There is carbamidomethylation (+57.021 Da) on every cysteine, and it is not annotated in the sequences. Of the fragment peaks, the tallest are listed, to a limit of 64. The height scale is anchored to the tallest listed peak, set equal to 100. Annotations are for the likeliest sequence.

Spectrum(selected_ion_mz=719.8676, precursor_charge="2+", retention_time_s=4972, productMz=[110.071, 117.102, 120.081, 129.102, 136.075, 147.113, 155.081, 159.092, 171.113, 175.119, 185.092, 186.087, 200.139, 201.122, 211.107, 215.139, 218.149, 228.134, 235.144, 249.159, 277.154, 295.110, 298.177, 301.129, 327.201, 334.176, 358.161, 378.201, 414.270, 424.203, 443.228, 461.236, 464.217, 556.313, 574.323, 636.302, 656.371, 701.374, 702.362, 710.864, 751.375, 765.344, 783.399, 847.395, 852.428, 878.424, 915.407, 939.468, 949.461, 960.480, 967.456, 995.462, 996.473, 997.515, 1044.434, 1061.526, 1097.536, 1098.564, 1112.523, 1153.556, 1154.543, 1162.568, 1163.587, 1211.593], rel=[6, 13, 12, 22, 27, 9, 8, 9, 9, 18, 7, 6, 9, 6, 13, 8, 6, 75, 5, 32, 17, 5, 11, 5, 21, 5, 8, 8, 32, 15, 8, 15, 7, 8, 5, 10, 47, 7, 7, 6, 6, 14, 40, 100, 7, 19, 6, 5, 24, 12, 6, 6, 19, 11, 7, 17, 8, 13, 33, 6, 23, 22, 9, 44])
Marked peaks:
147.113	y1+ +K
218.149	y2+ +A
464.217	y4+ +DM
636.302	y6+ +AT
765.344	y7+ +E
878.424	y8+ +L
949.461	y9+ +A
1112.523	y10+ +Y
1211.593	y11+ +V
228.134	b2+ +VQ
327.201	b3+ +V
129.102	y1-H2O+
201.122	y2-NH3+
211.107	b2-NH3+
656.371	b6-H2O+
200.139	a2+
710.864	precursor-H2O++
334.176	internal-VYA
136.075	imm(Y)
Sequence: VQVYALEATDMAK, 0.99
Modified residues: none; Calculated monoisotopic mass: 1437.7174 Da; Matched intensity: 40%; Bonds covered: 9 of 12; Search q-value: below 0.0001; Measured neutral mass: 1437.721 Da; Order taken from the database: V1-Q2, A8-T9, D10-M11

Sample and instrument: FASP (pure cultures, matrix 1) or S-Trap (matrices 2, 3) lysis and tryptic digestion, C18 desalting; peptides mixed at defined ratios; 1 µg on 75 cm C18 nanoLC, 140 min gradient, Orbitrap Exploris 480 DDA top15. Proteolysis: trypsin. The mass spectrometer used was Orbitrap Exploris 480, with HCD as the fragmentation method.